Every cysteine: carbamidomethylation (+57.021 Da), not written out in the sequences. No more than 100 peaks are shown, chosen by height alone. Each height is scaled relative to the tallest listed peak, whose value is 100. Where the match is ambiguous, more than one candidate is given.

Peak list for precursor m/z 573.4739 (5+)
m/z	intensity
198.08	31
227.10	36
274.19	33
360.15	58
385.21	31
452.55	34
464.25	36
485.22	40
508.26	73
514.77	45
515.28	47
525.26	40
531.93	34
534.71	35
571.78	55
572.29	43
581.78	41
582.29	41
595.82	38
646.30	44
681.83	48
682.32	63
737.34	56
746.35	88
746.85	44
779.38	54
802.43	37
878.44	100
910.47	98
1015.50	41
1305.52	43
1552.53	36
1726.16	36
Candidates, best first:
  WKKPFDPENTEEAEFHVDESTTVK: 90%
Modified residues: none | Molecular formula: C128H187N31O44 | Theoretical neutral mass: 2862.3348 Da | Precursor error: -0.6 ppm | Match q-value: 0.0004 | Neutral mass: 2862.333 Da
Interpreted peaks: y8 = 878.44, y13^2+ = 746.35, y9^2+ = 508.26, internal PFD = 360.15, y13-H2O^2+ = 737.34, b9^2+ = 571.78, y7 = 779.38, y12^2+ = 681.83, b8^2+ = 514.77, y13^2+ M+1 = 746.85, y11^2+ = 646.30, b9^2+ M+1 = 572.29, y10^2+ = 581.78, y9 = 1015.50, internal AEFH = 485.22, b6 = 802.43, internal PE = 227.10

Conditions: The specimen is from Mus musculus. The study profiles the proteins of mouse cochlear endolymph and perilymph to infer their roles in cochlear homeostasis. Fluid from C57BL/6J mice was analysed by LC-MS/MS. The sample: strain: C57BL/6J. Proteins were proteolysed with trypsin. Measurements were performed with Q Exactive as the instrument.